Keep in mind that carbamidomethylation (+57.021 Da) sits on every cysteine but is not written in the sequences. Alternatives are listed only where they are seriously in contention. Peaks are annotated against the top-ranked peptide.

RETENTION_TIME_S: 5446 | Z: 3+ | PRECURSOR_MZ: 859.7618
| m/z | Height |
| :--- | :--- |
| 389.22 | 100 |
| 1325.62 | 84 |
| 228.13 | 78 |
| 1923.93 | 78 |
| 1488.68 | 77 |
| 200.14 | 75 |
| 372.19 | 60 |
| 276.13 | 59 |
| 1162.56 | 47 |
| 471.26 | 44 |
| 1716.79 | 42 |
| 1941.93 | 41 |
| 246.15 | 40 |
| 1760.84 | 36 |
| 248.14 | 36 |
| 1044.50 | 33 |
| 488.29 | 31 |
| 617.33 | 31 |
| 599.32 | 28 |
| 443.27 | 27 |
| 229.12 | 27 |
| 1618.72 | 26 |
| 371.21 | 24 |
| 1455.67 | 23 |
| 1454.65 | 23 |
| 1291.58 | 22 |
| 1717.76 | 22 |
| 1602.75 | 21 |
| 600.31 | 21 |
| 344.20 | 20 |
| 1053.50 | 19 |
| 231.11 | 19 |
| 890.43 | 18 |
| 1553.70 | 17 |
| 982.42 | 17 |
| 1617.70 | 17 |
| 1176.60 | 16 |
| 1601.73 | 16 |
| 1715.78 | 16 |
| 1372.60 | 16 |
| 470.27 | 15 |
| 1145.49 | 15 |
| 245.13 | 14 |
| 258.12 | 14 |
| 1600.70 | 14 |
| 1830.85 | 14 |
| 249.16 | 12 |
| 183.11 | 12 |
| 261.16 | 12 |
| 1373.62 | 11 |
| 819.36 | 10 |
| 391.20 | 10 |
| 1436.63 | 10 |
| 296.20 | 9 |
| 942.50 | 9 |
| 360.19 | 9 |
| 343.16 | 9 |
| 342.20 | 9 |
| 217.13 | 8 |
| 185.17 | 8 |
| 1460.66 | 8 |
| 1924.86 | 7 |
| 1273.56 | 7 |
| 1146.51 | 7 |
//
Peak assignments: y2 +IN 246.15, y3 +N 360.19, b2 +QF 276.13, b3 +L 389.22, b4 +V 488.29, b5 +E 617.33, b16 1941.93, y2-H2O 228.13, y2-NH3 229.12, y3-NH3 343.16, b2-H2O 258.12, b3-H2O 371.21, b3-NH3 372.19, b4-H2O 470.27, b4-NH3 471.26, b5-H2O 599.32, b5-NH3 600.31, b8-H2O 942.50, b16-H2O 1923.93, b17-NH3 2+ 1044.50, a2 248.14, internal PF-CO 217.13, internal PF 245.13, internal FL 261.16, internal LVE 342.20, internal PFV 344.20, internal YIN 391.20
Putative peptide: QFLVEPFVPHPQETEYYININ (fairly high)
Modified residues: none; Formula: C122H173N27O35; Intensity explained: 51%; Cleavages seen: 7 of 20; Protein: ATP citrate synthase (acl2, A0A8S8ZNP2); Cleavage: one end was not made by the enzyme; Order not fixed by the main ion series: Q1-F2, P6-Y16, Y17-I18, I20-N21

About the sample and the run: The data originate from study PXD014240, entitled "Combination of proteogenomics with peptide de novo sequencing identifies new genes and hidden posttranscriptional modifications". Sample organism: Sordaria macrospora. Sample details: strain: R19027 (wild type); genotype: wild type; genome: PRJNA391581; material: mycelium; time: 7 days; medium: BMM liquid medium; method: trypsin digestion, pH 8. Protease: trypsin.